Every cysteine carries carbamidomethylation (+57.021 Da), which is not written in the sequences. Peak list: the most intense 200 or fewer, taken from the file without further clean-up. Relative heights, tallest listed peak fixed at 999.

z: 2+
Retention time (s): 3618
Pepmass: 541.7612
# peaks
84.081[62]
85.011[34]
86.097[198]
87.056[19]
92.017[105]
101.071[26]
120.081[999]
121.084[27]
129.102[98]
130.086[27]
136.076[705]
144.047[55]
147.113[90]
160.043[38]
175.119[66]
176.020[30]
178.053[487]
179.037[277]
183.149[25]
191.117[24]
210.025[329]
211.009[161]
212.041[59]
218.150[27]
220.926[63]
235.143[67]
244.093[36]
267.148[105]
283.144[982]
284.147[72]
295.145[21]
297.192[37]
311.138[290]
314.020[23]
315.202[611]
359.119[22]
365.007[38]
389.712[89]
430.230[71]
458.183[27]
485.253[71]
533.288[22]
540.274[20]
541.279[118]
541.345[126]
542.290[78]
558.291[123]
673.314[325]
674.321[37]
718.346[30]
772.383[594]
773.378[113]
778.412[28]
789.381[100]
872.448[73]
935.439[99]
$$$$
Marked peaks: y1+ (147.11); y2+ (218.15); y3+ (315.20); y4+ (430.23); y5+ (558.29); y6+ (673.31); y7+ (772.38); y8+ (935.44); b2+ (311.14); y1-H2O+ (129.10); y1-NH3+ (130.09); y3-H2O+ (297.19); a2+ (283.14); internal DQ (244.09); internal DQD (359.12); immonium K-NH3 (84.08); immonium Q (101.07); immonium F (120.08); immonium Y (136.08); immonium F iso1 (121.08); a2+ iso1 (284.15); y6+ iso1 (674.32)
Peptide call: FYVDQDPAK (prob. 0.99)
Monoisotopic mass: 1081.5080 Da | Precursor mass error: -0.2 ppm | Cleavages seen: 8 of 8 | Protein: Outer membrane assembly lipoprotein YfiO (PA5441, Q9HTC5) | Neutral mass: 1081.508 Da | Order not fixed by the main ion series: none

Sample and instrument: Sample: Pseudomonas aeruginosa PAO1. The protease here was trypsin. Acquisition was done on Q Exactive.